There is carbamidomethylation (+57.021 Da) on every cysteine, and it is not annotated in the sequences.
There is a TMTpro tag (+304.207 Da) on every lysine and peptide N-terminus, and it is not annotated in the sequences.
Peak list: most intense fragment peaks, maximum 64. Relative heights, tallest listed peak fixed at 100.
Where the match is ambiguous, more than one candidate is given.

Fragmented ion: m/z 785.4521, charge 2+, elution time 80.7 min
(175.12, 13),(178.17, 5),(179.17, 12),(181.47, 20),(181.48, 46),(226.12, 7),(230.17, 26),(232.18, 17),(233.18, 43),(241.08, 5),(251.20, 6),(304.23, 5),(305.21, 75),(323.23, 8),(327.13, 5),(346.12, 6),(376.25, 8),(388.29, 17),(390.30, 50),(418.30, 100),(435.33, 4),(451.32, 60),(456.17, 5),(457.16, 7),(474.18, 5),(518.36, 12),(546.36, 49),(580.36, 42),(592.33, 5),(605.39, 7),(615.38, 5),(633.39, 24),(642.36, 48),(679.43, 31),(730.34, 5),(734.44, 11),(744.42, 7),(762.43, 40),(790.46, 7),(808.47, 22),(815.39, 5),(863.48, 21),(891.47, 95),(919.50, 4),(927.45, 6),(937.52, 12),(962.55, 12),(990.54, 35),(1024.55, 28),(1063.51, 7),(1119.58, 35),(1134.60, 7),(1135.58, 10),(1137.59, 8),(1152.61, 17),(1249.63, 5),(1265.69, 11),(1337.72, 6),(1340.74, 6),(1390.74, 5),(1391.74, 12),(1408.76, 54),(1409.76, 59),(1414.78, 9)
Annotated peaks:
- 451.32: y1 +K
- 580.36: y2 +E
- 679.43: y3 +V
- 808.47: y4 +E
- 937.52: y5 +E
- 1024.55: y6 +S
- 1152.61: y7 +Q
- 418.30: b1 +L
- 546.36: b2 +Q
- 633.39: b3 +S
- 762.43: b4 +E
- 891.47: b5 +E
- 990.54: b6 +V
- 1119.58: b7 +E
- 790.46: y4-18
- 919.50: y5-18
- 1134.60: y7-18
- 1135.58: y7-17
- 615.38: b3-18
- 744.42: b4-18
- 390.30: a1
- 518.36: a2
- 605.39: a3
- 734.44: a4
- 863.48: a5
- 962.55: a6
- 346.12: int. SEE
- 474.18: int. QSEE
- 305.21: whole tag
Best candidate: LQSEEVEK (very high)
Cleavages seen: 7 of 7; Protein match: Calcium/calmodulin-dependent protein kinase type IV (Camk4, P08414); Protein positions: 394-401; Precursor neutral mass: 1568.890 Da; Residues the ladder does not order: none

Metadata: Organisms in this study: Homo sapiens and Mus musculus. Experimental condition: run type: fraction series; material: hippocampus; tmt channels: wild type and Crbn knockout mice (4 each); fraction: 14. The digest was prepared with trypsin. The instrument in this experiment was Orbitrap Eclipse; ions were fragmented by HCD.